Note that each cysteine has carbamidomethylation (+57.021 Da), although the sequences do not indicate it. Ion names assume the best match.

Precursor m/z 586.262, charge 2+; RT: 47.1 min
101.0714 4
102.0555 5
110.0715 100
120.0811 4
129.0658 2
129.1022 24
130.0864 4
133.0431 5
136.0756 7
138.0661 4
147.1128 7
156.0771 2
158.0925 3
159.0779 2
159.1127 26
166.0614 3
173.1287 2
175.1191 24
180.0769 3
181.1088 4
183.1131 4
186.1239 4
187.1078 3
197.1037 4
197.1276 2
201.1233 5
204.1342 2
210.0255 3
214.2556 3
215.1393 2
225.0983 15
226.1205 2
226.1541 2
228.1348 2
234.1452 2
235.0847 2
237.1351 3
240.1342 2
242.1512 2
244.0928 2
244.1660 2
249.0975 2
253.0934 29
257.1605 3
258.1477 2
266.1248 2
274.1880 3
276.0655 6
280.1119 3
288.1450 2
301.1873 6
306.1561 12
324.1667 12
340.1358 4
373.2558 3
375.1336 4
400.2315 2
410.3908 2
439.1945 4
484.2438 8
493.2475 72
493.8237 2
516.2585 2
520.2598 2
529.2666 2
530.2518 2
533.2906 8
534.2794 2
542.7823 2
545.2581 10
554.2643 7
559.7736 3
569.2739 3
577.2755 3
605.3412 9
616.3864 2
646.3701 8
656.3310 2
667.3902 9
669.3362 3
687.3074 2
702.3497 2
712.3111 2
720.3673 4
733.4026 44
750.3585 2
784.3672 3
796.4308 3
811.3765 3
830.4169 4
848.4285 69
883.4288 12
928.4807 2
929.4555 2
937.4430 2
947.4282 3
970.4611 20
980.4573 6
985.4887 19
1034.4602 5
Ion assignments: y1 +R 175.1191 | y5 669.3362 | y6 +D 784.3672 | y7 +Y 947.4282 | y8 +S 1034.4602 | b2 +HS 225.0983 | b6 687.3074 | y1-NH3 158.0925 | y5-CH4SO 605.3412 | y6-CH4SO 720.3673 | y7-CH4SO 883.4288 | y8-CH4SO 970.4611 | a2 197.1037 | prec-CH4SO²⁺ 554.2643 | H immonium 110.0715 | Y immonium 136.0756
Proposed peptide: HSYDAIYM(ox)R, 0.80; alternatively something else, 0.20
Precursor neutral mass: 1170.509 Da

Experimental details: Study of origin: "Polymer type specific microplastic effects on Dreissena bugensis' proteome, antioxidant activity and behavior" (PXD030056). Origin (species): Dreissena rostriformis bugensis. Sample conditions: material: digestive gland. The proteins underwent trypsin digestion. Acquisition instrument: Q Exactive HF-X.